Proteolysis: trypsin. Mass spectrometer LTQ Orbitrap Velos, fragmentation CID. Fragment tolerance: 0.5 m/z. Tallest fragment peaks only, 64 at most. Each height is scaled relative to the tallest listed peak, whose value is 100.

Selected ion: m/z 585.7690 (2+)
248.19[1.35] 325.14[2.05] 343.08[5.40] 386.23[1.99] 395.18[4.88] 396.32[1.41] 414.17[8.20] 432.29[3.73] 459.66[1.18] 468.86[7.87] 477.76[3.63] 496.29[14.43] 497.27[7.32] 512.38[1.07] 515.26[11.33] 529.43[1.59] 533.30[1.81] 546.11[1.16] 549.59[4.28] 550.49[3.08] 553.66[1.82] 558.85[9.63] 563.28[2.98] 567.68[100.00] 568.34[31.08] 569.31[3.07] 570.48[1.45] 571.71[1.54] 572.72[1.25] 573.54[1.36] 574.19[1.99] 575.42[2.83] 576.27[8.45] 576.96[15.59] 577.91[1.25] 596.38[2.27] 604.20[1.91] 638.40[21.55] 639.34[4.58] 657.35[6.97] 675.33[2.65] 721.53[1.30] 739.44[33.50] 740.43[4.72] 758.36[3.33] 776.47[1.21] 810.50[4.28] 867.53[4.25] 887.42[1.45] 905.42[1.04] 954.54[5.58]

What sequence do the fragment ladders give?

Precursor m/z 585.7690 at 2+ works out to 1169.523 Da neutral mass.

y series read C-terminus first; origin at water plus a proton (19.018):
y2 248.19: +229.17 = a gap consistent with D + N, or K/Q + T
y3 395.18: +146.99 = tentatively F, or M(+15.99)
y4 496.29: +101.11 = T
y6 638.40: +142.11 = tentatively A + A
y7 739.44: +101.04 = T
y8 810.50: +71.06 = A
y9 867.53: +57.03 = G
y10 954.54: +87.01 = S
From the final y ion to the full peptide (MH+): 215.99 = a gap consistent with D + T, or E + S

b ions: N-terminus first, starting mass one proton (1.007):
b 432.29: +431.28 = a stretch of undetermined residues
b 533.30: +101.01 = T
b 675.33: +142.03 = tentatively A + A

These singly charged ions give only part of the sequence: (215.99 Da)SGAT(142.03 Da)T(146.99 Da)(229.17 Da).

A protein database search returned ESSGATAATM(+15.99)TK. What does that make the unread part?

ES weighs 216.075, for the gap of 215.99.
AA weighs 142.074, for the gap of 142.03.
M(+15.99) weighs 147.035, for the gap of 146.99.
TK weighs 229.143, for the gap of 229.17.
Calculated mass 1169.523 Da; observed 1169.523 Da.

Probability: 99%
Ion assignments: y2 at 248.19, b4-18 at 343.08, y3 at 395.18, y3 isotope at 396.32, b5-18 at 414.17, b5 at 432.29, y10(2+) at 477.76, y4 at 496.29, b6-18 at 515.26, b6 at 533.30, precursor-18(2+) at 576.96, y6 at 638.40, y6 isotope at 639.34, b8-18 at 657.35, b8 at 675.33, y7 at 739.44, y7 isotope at 740.43, b9-18 at 758.36, y8 at 810.50, y9 at 867.53, y10 at 954.54